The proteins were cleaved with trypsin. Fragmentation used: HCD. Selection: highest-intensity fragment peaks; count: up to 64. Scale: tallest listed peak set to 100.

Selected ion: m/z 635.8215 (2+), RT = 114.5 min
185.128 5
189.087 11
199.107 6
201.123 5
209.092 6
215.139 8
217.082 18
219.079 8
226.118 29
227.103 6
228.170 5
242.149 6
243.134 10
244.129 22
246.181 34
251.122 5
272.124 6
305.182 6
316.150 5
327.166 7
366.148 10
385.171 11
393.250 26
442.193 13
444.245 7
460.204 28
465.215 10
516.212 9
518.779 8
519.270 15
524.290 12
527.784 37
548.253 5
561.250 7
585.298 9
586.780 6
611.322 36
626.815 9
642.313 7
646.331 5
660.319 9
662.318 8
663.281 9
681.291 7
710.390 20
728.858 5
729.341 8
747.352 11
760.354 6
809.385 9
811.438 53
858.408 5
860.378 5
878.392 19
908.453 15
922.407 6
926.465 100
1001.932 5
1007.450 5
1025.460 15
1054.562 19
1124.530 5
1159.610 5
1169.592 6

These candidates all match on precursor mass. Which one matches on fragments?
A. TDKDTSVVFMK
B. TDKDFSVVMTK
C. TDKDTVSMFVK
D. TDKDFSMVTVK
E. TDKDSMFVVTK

The peptide is TDKDTVSMFVK (C).

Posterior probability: 99%
Interpreted peaks:
246.181 → y2
393.250 → y3
524.290 → y4
611.322 → y5
710.390 → y6
811.438 → y7
926.465 → y8
1054.562 → y9
527.784 → y9²⁺
1169.592 → y10
585.298 → y10²⁺
217.082 → b2
460.204 → b4
561.250 → b5
660.319 → b6
747.352 → b7
878.392 → b8
1025.460 → b9
1124.530 → b10
228.170 → y2-H2O
908.453 → y8-H2O
518.779 → y9-H2O²⁺
519.270 → y9-NH3²⁺
327.166 → b3-H2O
442.193 → b4-H2O
272.124 → b5-H2O²⁺
642.313 → b6-H2O
729.341 → b7-H2O
860.378 → b8-H2O
1007.450 → b9-H2O
189.087 → a2
626.815 → precursor-H2O²⁺
201.123 → int. TV
219.079 → int. SM
244.129 → int. DK
316.150 → int. DTV
366.148 → int. SMF
444.245 → int. KDTV
465.215 → int. VSMF